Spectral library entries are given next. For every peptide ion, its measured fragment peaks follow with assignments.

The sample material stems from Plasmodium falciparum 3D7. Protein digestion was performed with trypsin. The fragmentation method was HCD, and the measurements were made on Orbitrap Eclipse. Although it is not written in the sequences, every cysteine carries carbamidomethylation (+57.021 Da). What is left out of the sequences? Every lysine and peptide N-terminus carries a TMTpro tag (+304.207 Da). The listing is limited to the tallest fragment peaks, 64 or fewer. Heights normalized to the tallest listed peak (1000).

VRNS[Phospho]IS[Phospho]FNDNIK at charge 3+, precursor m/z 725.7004
* 110.071:116
* 136.076:123
* 181.585:172
* 230.077:71
* 230.170:229
* 233.180:66
* 248.194:75
* 280.696:152 <b2(2+)>
* 294.693:70
* 305.215:287 <cleaved tag>
* 323.720:81
* 337.717:131 <b3(2+)>
* 372.228:967 <b4-H3PO4(2+)>
* 381.233:70
* 388.288:204
* 404.284:134 <b1>
* 414.773:217
* 428.771:366 <b5-H3PO4(2+)>
* 451.321:1000 <y1>
* 461.306:71
* 463.281:274
* 472.286:102
* 512.270:129 <b6-H3PO4(2+)>
* 514.305:91
* 522.818:95
* 564.405:232 <y2>
* 593.837:84
* 602.844:69
* 642.837:72
* 651.351:219
* 654.379:128
* 654.711:280
* 657.402:68 <b3-NH3>
* 660.384:478
* 660.717:731
* 660.858:92
* 666.387:311
* 674.427:82 <b3>
* 678.448:285 <y3>
* 693.042:102 <precursor-H3PO4(3+)>
* 693.376:148 <precursor-H3PO4(3+) isotope>
* 708.372:226
* 717.377:121
* 717.878:121
* 743.450:149 <b4-H3PO4>
* 764.914:75
* 793.475:110 <y4>
* 828.539:70
* 856.533:81 <b5-H3PO4>
* 900.996:101
* 902.997:101
* 907.518:87 <y5>
* 909.505:184
* 910.003:308
* 912.511:302
* 918.507:80
* 919.009:164
* 921.014:129
* 1054.586:79 <y6>
* 1123.609:81 <y7-H3PO4>
* 1301.692:88
* 1415.737:81
* 1657.860:69
* 1668.894:89
Match confidence: very high, 99%

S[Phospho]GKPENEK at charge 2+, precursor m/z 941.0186
* 173.149:26
* 181.586:86
* 230.170:249
* 232.177:63
* 233.180:79
* 248.194:62
* 305.214:300 <cleaved tag>
* 374.236:145
* 388.288:213
* 431.258:36 <b2-H3PO4>
* 448.284:42
* 451.320:200 <y1>
* 490.331:37
* 580.363:66 <y2>
* 616.373:44
* 694.406:132 <y3>
* 703.425:33
* 705.420:33 <y7(2+)>
* 708.440:28
* 739.927:36
* 765.382:27
* 767.435:41
* 768.437:76
* 835.565:152
* 853.576:46
* 863.560:428 <b3-H3PO4>
* 878.034:27
* 881.571:119
* 883.026:57
* 892.031:1000 <precursor-H3PO4(2+)>
* 901.036:266
* 902.491:47 <y5-H2O>
* 903.479:29 <y5-NH3>
* 920.502:667 <y5>
* 1089.655:80 <b5-H3PO4>
* 1203.700:47 <b6-H3PO4>
* 1304.746:27
* 1332.741:68 <b7-H3PO4>
* 1350.753:67
* 1371.725:36
* 1378.742:25
* 1379.742:29
* 1380.745:40
* 1381.745:47
* 1409.825:46 <y7>
* 1460.796:25
* 1478.844:58
* 1535.863:59
* 1550.878:25
* 1553.888:51
* 1603.907:28
* 1604.899:65
* 1607.907:41
* 1610.914:48
* 1620.930:56
* 1621.920:268
* 1622.917:330
* 1625.926:196
* 1627.931:252
* 1628.932:335
* 1639.930:53
* 1643.937:31
* 1645.942:41
* 1646.944:66
Match confidence: very high, 99%

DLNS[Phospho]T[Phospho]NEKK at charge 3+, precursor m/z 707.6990
* 181.581:138
* 181.588:181
* 230.170:696
* 232.177:183
* 233.180:220
* 305.215:593 <cleaved tag>
* 388.288:349
* 392.247:107 <a1>
* 420.242:762 <b1>
* 424.786:138
* 442.316:141 <y2(2+)>
* 451.321:662 <y1>
* 507.274:251
* 533.326:201 <b2>
* 563.858:162 <y4(2+)>
* 576.296:134
* 636.378:170
* 639.888:158
* 642.382:1000
* 647.369:395 <b3>
* 648.384:559
* 659.893:101
* 661.433:109
* 669.037:128
* 675.041:865 <precursor-H3PO4(3+)>
* 681.044:673
* 705.339:214
* 716.391:171 <b4-H3PO4>
* 724.414:123
* 732.470:159
* 749.496:99
* 758.925:179
* 795.907:201
* 799.427:280
* 848.563:100
* 859.955:115
* 873.497:114
* 873.994:186
* 875.997:118
* 876.500:215
* 882.504:389
* 883.000:503
* 885.508:490
* 891.508:199
* 893.510:155
* 894.514:254
* 922.484:120
* 922.983:188
* 924.984:177
* 925.987:198
* 931.491:489
* 931.990:694
* 934.498:725
* 940.497:195
* 943.503:244
* 1205.692:118
* 1602.856:136
* 1604.849:177
* 1612.873:103
* 1614.885:192
* 1616.883:143
* 1700.832:182
* 1708.851:139
* 1712.862:236
Match confidence: very high, 99%

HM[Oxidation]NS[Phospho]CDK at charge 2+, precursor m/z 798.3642
* 110.071:97 <immonium H>
* 181.584:513
* 229.093:49
* 230.170:240
* 233.180:59
* 234.183:77
* 248.193:65
* 305.214:373 <cleaved tag>
* 323.226:41
* 388.288:197
* 414.278:616 <a1>
* 419.258:45
* 442.274:568 <b1>
* 451.320:470 <y1>
* 525.312:122 <b2-CH4SO>
* 566.347:61 <y2>
* 589.307:40 <b2>
* 639.354:95 <b3-CH4SO>
* 681.859:87
* 708.374:185 <y3-H2O>
* 708.864:67
* 717.377:1000
* 726.381:635 <y3>
* 740.367:62
* 749.374:437 <precursor-H3PO4(2+)>
* 758.381:149
* 766.067:53
* 766.365:167 <precursor-CH4SO(2+)>
* 772.372:54 <b4-H3PO4>
* 795.398:176 <y4-H3PO4>
* 813.410:57
* 909.442:206 <y5-H3PO4>
* 927.452:70
* 983.433:112
* 992.479:270
* 1001.442:176
* 1018.471:58
* 1047.432:67 <b6-H3PO4>
* 1060.009:42
* 1065.443:77
* 1081.407:68 <b6-CH4SO>
* 1129.534:85
* 1204.578:72
* 1254.600:44
* 1255.588:68
* 1259.611:81
* 1261.606:48
* 1271.617:133
* 1272.613:209
* 1273.608:260
* 1276.619:209
* 1277.621:233
* 1278.626:355
* 1290.619:85
* 1291.617:86
* 1294.626:46
* 1295.634:73
* 1296.631:111
* 1318.598:55
* 1336.607:79
* 1337.606:110
* 1340.616:64
* 1342.624:94
* 1360.636:40
Match confidence: very high, 99%

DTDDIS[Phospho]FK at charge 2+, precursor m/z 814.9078
* 110.071:88
* 136.076:41
* 174.153:33
* 179.170:30
* 181.584:345
* 230.170:322
* 232.177:59
* 233.180:88
* 248.193:55
* 299.061:30
* 305.214:261 <cleaved tag>
* 322.241:33
* 323.225:32
* 348.256:32
* 388.288:168
* 419.256:47
* 420.241:375 <b1>
* 451.320:499 <y1>
* 521.291:39 <b2>
* 532.342:43
* 538.318:35
* 538.352:58
* 598.389:188 <y2>
* 609.388:61
* 636.316:301 <b3>
* 667.410:216 <y3-H3PO4>
* 685.419:55
* 695.404:75
* 733.333:40 <b4-H2O>
* 751.343:652 <b4>
* 756.911:59
* 765.919:1000 <precursor-H3PO4(2+)>
* 774.926:212
* 780.495:284 <y4-H3PO4>
* 798.505:32
* 836.432:34 <a5>
* 864.428:156 <b5>
* 895.520:157 <y5-H3PO4>
* 933.449:156 <b6-H3PO4>
* 950.460:29
* 951.463:57
* 1010.543:41 <y6-H3PO4>
* 1052.521:118
* 1080.520:116 <b7-H3PO4>
* 1098.524:85
* 1111.598:152 <y7-H3PO4>
* 1226.620:89
* 1301.667:78
* 1351.686:48
* 1352.678:62
* 1355.693:42
* 1356.698:44
* 1357.697:58
* 1358.699:78
* 1368.704:92
* 1369.696:262
* 1370.693:382
* 1373.702:238
* 1375.709:252
* 1376.710:319
* 1387.706:39
* 1388.709:54
* 1390.709:42
* 1394.718:37
Match confidence: very high, 99%